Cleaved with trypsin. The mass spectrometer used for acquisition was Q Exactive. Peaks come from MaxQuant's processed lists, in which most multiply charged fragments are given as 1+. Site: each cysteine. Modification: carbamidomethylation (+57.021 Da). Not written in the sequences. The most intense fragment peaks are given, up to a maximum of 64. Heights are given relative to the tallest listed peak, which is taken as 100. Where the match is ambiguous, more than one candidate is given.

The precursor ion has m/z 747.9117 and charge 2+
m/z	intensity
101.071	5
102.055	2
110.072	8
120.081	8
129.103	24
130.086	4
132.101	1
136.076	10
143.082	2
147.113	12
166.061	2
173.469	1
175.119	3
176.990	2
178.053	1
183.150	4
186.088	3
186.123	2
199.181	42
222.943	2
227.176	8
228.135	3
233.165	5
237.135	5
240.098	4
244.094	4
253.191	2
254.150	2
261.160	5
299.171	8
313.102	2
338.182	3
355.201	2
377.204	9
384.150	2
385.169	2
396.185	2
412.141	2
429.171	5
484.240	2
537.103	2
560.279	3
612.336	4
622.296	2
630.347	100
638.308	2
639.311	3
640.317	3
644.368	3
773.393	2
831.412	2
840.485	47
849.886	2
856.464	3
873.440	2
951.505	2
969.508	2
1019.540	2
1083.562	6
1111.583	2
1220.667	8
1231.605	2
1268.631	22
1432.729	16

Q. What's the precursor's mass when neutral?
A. First m/z − 1.00728, then × 2: 1493.809 Da.

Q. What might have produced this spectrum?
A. IIGGANEPIPGVTEK (firm, 99%)

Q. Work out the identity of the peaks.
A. 147.113 (y1 +K), 377.204 (y3 +TE), 630.347 (y6 +PGV), 840.485 (y8 +PI), 969.508 (y9 +E), 1083.562 (y10 +N), 1268.631 (y13 +GGA), 227.176 (b2 +II), 1019.540 (b11), 129.103 (y1-H2O), 130.086 (y1-NH3), 612.336 (y6-H2O), 951.505 (y9-H2O), 638.308 (b7-NH3), 199.181 (a2), 186.088 (internal AN), 228.135 (internal IGG), 244.094 (internal NE), 254.150 (internal PGV), 299.171 (internal IGGA), 484.240 (internal PGVTE), 102.055 (immonium E)

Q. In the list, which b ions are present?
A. b2 and b11.

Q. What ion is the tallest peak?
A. m/z 630.347 represents y6, namely the last 6 residues (PGVTEK), charge 1+.

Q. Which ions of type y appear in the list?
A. y1, y3, y6, y8, y9, y10 and y13.